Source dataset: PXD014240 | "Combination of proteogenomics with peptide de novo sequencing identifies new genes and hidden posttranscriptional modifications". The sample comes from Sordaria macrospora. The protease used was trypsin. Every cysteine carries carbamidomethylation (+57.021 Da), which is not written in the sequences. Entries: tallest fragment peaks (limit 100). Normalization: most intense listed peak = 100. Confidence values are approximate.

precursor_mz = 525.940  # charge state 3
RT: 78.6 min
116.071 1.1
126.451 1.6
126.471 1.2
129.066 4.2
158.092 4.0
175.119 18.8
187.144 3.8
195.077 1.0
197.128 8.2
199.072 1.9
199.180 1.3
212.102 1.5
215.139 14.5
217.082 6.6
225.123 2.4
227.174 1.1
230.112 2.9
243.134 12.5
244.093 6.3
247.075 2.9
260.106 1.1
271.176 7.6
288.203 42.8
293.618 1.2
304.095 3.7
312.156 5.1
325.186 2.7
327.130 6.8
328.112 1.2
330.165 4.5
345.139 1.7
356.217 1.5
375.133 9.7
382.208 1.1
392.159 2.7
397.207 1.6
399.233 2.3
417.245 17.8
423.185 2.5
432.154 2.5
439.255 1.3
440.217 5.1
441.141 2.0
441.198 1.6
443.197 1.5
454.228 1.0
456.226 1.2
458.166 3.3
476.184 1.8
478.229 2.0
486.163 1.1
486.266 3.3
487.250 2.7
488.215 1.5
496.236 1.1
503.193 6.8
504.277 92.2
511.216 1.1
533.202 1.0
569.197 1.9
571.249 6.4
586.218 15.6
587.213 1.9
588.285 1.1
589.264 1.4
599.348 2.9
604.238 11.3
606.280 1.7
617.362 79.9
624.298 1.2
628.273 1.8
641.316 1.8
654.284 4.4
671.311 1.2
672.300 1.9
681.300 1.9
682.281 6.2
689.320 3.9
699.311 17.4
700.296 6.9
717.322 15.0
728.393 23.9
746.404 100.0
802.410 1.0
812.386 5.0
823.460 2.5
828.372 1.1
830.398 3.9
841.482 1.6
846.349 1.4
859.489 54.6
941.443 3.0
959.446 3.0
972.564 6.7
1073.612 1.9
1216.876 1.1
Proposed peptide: AGMDQTLIELSELR
Estimated confidence: 0.99
Molecular formula: C66H114N18O24S; Intensity explained: 86%; Backbone bonds with an ion: 12 of 13; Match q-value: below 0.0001; From protein: Cytoskeleton assembly control protein SLA2 (SMACR_05400, A0A8S8ZMF4); Residues: 605-618; Measured neutral mass: 1574.798 Da; Order not fixed by the main ion series: A1-G2
Fragment assignments: y6 at 746.404; y4 at 504.277; y5 at 617.362; y7 at 859.489; y2 at 288.203; y6-H2O at 728.393; y1 at 175.119; y3 at 417.245; b7-H2O at 699.311; b7 at 717.322; internal-TL at 215.139; internal-IE at 243.134; b6 at 604.238; b4 at 375.133; internal-TL-H2O at 197.128; y2-NH3 at 271.176; b7-NH3 at 700.296; b5 at 503.193; internal-DQT-H2O at 327.130; y8 at 972.564; internal-SE at 217.082; internal-DQ at 244.093; internal-ELS-H2O at 312.156; internal-ELS at 330.165; b2 at 129.066; y1-NH3 at 158.092; b8 at 830.398; internal-TL-CO at 187.144; internal-GMD at 304.095; y4-H2O at 486.266; b9-H2O at 941.443; b9 at 959.446; y5-H2O at 599.348; internal-MD at 247.075; internal-QT at 230.112; y4-NH3 at 487.250; internal-GMDQ at 432.154; internal-IE-H2O at 225.123; y3-H2O at 399.233; internal-SE-H2O at 199.072; y9 at 1073.612; b6-NH3 at 587.213; internal-MDQT at 476.184; internal-DQT at 345.139; y7-H2O at 841.482; internal-QT-H2O at 212.102; internal-LIE at 356.217; internal-LI-CO at 199.180; b5-NH3 at 486.163; b3 at 260.106; internal-LI at 227.174; a8 at 802.410